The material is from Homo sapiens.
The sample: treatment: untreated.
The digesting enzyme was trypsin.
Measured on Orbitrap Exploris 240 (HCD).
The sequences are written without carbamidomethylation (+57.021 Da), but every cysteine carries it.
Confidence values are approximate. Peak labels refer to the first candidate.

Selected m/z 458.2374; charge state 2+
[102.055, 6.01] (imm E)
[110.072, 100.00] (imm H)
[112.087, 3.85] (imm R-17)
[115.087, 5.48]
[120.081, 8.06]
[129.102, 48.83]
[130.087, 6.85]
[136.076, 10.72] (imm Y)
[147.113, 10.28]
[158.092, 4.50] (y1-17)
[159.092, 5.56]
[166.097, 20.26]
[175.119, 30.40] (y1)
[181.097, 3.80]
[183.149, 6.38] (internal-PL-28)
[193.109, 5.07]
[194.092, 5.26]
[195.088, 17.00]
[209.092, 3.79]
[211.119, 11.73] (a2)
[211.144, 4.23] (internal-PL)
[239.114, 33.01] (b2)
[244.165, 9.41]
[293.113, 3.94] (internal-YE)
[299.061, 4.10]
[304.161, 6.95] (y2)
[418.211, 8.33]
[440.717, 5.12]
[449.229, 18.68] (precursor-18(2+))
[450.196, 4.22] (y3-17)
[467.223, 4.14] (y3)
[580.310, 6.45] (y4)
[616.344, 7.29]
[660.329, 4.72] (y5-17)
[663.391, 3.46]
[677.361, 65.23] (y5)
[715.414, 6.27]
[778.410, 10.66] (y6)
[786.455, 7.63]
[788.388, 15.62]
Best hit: HTPLYER
Match confidence: very high
Also possible: none in contention
Molecular formula: C41H62N12O12; Cleavages seen: 6 of 6; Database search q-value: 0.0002; Precursor neutral mass: 914.460 Da